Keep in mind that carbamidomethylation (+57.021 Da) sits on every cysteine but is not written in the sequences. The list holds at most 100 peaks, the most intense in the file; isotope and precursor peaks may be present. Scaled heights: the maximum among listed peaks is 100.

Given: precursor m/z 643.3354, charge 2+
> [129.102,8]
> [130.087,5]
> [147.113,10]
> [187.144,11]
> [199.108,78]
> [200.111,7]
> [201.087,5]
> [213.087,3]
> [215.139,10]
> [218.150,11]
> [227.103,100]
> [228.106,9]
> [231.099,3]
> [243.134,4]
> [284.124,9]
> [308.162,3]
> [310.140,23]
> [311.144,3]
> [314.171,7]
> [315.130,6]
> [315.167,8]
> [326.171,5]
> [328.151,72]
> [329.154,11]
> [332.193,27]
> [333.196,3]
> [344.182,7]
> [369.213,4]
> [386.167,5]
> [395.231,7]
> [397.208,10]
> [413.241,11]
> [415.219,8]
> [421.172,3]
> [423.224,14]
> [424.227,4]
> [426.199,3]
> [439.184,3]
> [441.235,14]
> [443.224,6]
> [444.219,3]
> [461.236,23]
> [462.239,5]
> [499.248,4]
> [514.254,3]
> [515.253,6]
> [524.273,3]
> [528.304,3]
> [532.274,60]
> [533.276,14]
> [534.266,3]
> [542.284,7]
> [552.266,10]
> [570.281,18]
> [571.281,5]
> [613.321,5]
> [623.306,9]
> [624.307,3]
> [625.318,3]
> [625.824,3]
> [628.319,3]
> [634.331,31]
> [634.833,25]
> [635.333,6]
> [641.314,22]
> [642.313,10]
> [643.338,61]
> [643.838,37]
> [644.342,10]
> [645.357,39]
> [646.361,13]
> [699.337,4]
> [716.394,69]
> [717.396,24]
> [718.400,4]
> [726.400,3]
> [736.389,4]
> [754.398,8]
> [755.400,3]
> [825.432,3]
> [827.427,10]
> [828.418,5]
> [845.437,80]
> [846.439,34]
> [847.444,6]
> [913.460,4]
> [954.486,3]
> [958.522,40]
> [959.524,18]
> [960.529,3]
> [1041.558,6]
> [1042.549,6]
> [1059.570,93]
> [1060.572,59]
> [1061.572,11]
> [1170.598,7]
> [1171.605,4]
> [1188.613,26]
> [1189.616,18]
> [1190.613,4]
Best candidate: PETLEAIAENAK (high)
PTMs: none; Formula: C55H92N14O21; Theoretical neutral mass: 1284.6561 Da; Bond coverage: 11 of 11; Residues whose order the peaks leave open: none
Fragment ions:
- 227.103: b2
- 1059.570: y10
- 845.437: y8
- 199.108: a2
- 328.151: b3
- 716.394: y7
- 643.338: p(2+)
- 532.274: y5
- 1060.572: y10+i
- 958.522: y9
- 645.357: y6
- 643.838: p(2+)+i
- 846.439: y8+i
- 634.331: p-H2O(2+)
- 332.193: y3
- 1188.613: y11
- 634.833: p-H2O(2+)+i
- 717.396: y7+i
- 310.140: b3-H2O
- 461.236: y4
- 641.314: b6
- 570.281: b5
- 1189.616: y11+i
- 959.524: y9+i
- 423.224: y8(2+)
- 533.276: y5+i
- 441.235: b4
- 646.361: y6+i
- 413.241: a4
- 1061.572: y10+2i
- 329.154: b3+i
- 218.150: y2
- 187.144: int. TL-CO
- 644.342: p(2+)+2i
- 642.313: b6+i
- 827.427: y8-H2O
- 147.113: y1
- 552.266: b5-H2O
- 215.139: int. TL
- 623.306: b6-H2O
- 228.106: b2+i
- 415.219: int. TLEA
- 129.102: y1-H2O
- 315.167: y3-NH3
- 754.398: b7
- 200.111: a2+i
- 314.171: int. LEA
- 1170.598: y11-H2O
- 542.284: a5
- 344.182: int. ETL
- 635.333: p-H2O(2+)+2i
- 443.224: y4-H2O
- 1041.558: y10-H2O
- 315.130: int. AEN
- 847.444: y8+2i
- 130.087: y1-NH3
- 201.087: int. EA
- 326.171: int. ETL-H2O
- 462.239: y4+i
- 571.281: b5+i
- 613.321: a6
- 828.418: y8-NH3
- 386.167: int. AENA
- 718.400: y7+2i
- 1171.605: y11-H2O+i
- 243.134: int. LE
- 1190.613: y11+2i
- 736.389: b7-H2O
- 825.432: b8
- 311.144: b3-H2O+i
- 624.307: b6-H2O+i
- 231.099: int. ET
- 213.087: int. ET-H2O
- 333.196: y3+i
- 960.529: y9+2i
- 755.400: b7+i
- 954.486: b9
- 726.400: a7

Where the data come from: Taxon: Homo sapiens. Fragmented using HCD.